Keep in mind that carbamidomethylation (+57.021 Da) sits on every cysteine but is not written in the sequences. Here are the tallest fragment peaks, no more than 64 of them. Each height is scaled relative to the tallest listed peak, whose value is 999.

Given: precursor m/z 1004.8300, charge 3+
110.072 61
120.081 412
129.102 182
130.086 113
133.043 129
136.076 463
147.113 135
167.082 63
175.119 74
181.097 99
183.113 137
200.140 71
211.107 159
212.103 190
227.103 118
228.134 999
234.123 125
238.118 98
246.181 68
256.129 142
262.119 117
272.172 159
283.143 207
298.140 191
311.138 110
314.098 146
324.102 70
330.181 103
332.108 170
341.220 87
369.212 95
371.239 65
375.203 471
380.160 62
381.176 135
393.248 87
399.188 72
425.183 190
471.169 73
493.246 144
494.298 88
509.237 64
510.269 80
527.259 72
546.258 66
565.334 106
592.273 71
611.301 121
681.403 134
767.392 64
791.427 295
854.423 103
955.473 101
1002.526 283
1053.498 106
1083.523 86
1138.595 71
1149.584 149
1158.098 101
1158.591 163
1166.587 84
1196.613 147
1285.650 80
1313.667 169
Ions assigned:
147.113: y1
246.181: y2
393.248: y3
494.298: y4
565.334: y5
791.427: y7
1002.526: y9
1149.584: y10
1158.098: y22++
228.134: b2
375.203: b3
129.102: y1-H2O
130.086: y1-NH3
211.107: b2-NH3
200.140: a2
212.103: int. PN
227.103: int. PE
234.123: int. NF-CO
262.119: int. NF
283.143: int. FY-CO
298.140: int. PEA
311.138: int. FY
324.102: int. YC
399.188: int. PEAT
425.183: int. NFY
471.169: int. FYC
509.237: int. PNPEA
546.258: int. PEATF
120.081: F immonium
133.043: C(cam) immonium
136.076: Y immonium
1158.591: y22++ isotope
Best candidate: INFYCPGSALGRNEGNIFPNPEATFVK
How sure: high
Chemical formula: C136H202N36O40S; Calculated monoisotopic mass: 3011.4600 Da; Precursor mass error: +2.7 ppm; Cleavages seen: 11 of 26; From protein: FACT complex subunit SPT16 (SUPT16H, Q9Y5B9); Taxon: Homo sapiens; Residues the ladder does not order: I1-N2, Y4-C5, P6-I17, P19-N20, P21-E22

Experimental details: The sample originates from Homo sapiens. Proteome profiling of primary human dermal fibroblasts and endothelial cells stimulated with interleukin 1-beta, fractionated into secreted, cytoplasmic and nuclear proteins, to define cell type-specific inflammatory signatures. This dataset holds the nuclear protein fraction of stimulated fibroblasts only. Experimental condition: material: fibroblast cells; treatment: interleukin 1-beta; extract: nuclear protein fraction; method: data-dependent LC-MS/MS, Q Exactive, label-free. enzyme=trypsin. Peptides were fragmented with HCD.